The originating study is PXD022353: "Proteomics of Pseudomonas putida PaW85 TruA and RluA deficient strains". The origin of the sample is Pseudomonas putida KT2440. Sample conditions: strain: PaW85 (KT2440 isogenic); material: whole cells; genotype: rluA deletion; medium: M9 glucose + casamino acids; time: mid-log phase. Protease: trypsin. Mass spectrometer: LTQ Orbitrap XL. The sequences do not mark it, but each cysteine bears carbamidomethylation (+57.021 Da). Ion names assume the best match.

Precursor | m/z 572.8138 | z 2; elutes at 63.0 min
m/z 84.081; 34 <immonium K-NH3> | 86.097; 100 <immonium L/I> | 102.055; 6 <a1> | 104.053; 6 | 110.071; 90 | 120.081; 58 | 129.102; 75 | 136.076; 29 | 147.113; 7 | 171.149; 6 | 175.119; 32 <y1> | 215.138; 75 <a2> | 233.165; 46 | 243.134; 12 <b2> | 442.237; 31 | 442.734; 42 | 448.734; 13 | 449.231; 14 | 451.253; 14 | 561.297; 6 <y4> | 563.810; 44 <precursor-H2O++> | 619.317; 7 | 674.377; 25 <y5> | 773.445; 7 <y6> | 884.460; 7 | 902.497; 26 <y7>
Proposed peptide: EIEVIKEER, 99%
Modifications: none
Formula: C49H85N13O18
Calculated mass: 1143.6136 Da
Precursor error: -0.4 ppm
Matched intensity: 45%
Measured neutral mass: 1143.613 Da
Order not shown by the fragments: E1-I2, K6-E8